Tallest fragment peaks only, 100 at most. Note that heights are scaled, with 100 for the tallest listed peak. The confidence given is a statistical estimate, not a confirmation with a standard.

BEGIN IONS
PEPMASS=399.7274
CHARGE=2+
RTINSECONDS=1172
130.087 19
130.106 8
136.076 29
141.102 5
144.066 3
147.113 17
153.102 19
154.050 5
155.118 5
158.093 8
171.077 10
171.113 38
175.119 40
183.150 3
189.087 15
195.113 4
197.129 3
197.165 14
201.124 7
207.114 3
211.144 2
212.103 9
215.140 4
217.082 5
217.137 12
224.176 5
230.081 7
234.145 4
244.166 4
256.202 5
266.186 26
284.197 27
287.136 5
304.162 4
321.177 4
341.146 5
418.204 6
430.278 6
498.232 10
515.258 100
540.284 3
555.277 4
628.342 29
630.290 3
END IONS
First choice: AVLPNER
Estimated confidence: high
Modifications: none | Elemental formula: C34H59N11O11 | Explained intensity: 62% | From protein: Ankyrin repeat and death domain containing 1B (ANKDD1B, F7DU16) | Location: 21-27 | Species: Equus caballus | Measured neutral mass: 797.440 Da
Fragment matches: 153.102: b2-H2O, 158.093: y1-NH3, 171.113: b2, 175.119: y1, 183.150: int(LP-CO), 211.144: int(LP), 212.103: int(PN), 256.202: a3, 266.186: b3-H2O, 284.197: b3, 287.136: y2-NH3, 304.162: y2, 341.146: int(PNE), 418.204: y3, 498.232: y4-NH3, 515.258: y4, 628.342: y5

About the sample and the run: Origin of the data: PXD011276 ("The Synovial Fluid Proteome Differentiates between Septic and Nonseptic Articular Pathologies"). The specimen is from Equus caballus. The sample: material: synovial fluid; health: healthy; collection: post mortem, abattoir; extract: ProteoMiner low-abundance protein enrichment, on-bead tryptic digest. The enzyme used for digestion was trypsin. Mass spectrometer used: Q Exactive.